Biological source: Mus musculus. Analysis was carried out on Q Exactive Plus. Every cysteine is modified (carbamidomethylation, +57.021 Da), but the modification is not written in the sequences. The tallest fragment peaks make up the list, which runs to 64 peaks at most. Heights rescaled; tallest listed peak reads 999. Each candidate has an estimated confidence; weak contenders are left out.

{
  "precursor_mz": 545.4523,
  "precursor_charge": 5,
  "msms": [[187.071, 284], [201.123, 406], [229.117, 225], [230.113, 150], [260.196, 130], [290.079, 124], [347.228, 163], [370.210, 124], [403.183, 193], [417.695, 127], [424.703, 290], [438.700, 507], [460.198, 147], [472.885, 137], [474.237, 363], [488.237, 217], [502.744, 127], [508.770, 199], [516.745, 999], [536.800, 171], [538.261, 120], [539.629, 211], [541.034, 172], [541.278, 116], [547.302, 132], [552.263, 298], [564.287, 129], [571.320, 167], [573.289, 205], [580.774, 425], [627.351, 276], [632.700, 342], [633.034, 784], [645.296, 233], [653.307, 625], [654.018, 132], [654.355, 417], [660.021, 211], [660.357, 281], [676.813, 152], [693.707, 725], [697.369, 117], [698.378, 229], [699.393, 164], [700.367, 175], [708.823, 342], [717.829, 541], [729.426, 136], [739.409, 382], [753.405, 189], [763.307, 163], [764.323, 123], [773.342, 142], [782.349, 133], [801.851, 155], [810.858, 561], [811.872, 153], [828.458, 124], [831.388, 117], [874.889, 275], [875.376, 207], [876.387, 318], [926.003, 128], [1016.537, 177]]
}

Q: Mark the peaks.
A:
260.196,y2
347.228,y3
571.320,y5
700.367,y6
828.458,y7
1016.537,y9
508.770,y9(2+)
573.289,y10(2+)
653.307,y11(2+)
717.829,y12(2+)
782.349,y13(2+)
810.858,y14(2+)
874.889,y16(2+)
229.117,b2
403.183,b8(2+)
876.387,b9
438.700,b9(2+)
488.237,b10(2+)
516.745,b11(2+)
552.263,b12(2+)
580.774,b13(2+)
645.296,b14(2+)
564.287,y10-H2O(2+)
708.823,y12-H2O(2+)
773.342,y13-H2O(2+)
801.851,y14-H2O(2+)
201.123,a2
187.071,internal GE
290.079,internal EC
875.376,y16(2+) isotope

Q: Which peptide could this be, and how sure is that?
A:
1. LDSTHHGGAVGAGEECESTKESHSIK (99%)

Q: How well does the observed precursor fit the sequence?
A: A theoretical m/z of 545.4523 puts the error at -0.1 ppm.

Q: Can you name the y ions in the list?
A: y2, y3, y5, y6, y7, y9, y10, y11, y12, y13, y14 and y16.